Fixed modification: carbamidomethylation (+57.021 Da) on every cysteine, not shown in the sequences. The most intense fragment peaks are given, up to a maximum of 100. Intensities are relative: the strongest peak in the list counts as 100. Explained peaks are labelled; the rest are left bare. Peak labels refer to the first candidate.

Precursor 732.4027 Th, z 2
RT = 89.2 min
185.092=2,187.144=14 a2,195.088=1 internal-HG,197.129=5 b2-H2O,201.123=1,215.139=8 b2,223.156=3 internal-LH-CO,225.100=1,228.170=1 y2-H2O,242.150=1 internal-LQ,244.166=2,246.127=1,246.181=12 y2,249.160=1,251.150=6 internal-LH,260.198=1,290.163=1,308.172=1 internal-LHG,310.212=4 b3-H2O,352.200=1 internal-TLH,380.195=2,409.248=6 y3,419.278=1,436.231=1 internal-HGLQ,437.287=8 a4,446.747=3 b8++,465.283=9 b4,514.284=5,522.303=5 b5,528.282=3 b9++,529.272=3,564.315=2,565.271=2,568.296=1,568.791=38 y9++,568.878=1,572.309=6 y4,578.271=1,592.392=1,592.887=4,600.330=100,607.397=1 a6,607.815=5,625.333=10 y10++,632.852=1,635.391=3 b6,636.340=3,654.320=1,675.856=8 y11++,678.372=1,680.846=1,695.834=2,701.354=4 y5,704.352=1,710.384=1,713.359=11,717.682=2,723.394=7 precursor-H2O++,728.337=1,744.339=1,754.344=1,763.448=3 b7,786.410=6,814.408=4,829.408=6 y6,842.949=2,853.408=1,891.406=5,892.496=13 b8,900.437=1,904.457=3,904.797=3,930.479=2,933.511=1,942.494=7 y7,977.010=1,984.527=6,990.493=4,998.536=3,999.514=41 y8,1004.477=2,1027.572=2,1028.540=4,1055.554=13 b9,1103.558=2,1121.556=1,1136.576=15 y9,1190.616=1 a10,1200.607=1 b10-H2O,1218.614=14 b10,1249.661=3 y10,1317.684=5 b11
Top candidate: LTLHGLQQ[Deamidated]YYVK [firm]
Formula: C69H106N16O19
Mass error: +6.0 ppm
Bond coverage: 11 of 11
Measured neutral mass: 1462.791 Da

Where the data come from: Sample species: Homo sapiens. The sample: run type: fraction series; material: cell lysate tryptic digest; method: 2D SCX-RP UHPLC-MS/MS, long gradients; fraction: SCX 100 mM salt step. Enzymatic digestion was performed using trypsin. Fragmented using HCD.